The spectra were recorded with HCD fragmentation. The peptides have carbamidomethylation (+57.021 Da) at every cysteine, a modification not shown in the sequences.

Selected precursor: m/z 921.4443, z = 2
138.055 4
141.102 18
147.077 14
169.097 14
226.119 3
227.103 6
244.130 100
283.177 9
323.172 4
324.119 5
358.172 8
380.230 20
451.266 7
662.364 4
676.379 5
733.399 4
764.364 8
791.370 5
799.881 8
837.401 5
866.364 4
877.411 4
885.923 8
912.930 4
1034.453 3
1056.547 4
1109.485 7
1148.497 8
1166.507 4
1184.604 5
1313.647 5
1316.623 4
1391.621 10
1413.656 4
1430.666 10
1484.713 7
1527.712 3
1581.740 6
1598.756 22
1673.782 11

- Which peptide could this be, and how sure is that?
  APPGKPQGPPQ(deam)QEGNNPQ
Estimated confidence: 0.95
Could also be: none found

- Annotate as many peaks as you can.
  [(244.130, "y2"), (1598.756, "b16"), (380.230, "PPGK internal"), (141.102, "a2"), (169.097, "b2"), (147.077, "y1"), (1673.782, "y16"), (1391.621, "y13"), (283.177, "PGK internal"), (885.923, "y17++"), (1148.497, "y11-H2O"), (358.172, "y3"), (799.881, "b16++"), (451.266, "b5"), (1484.713, "b15"), (1109.485, "y10"), (1581.740, "b16-NH3"), (227.103, "y2-NH3"), (1184.604, "b12"), (676.379, "b7"), (1313.647, "b13"), (837.401, "y16++"), (791.370, "b16-NH3++"), (733.399, "b8"), (1166.507, "y11"), (1056.547, "b11"), (877.411, "y17-NH3++"), (323.172, "b4"), (912.930, "p-NH3++"), (226.119, "y2-H2O")]

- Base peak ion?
  m/z 244.130 represents y2, namely the last 2 residues (PQ), charge 1+.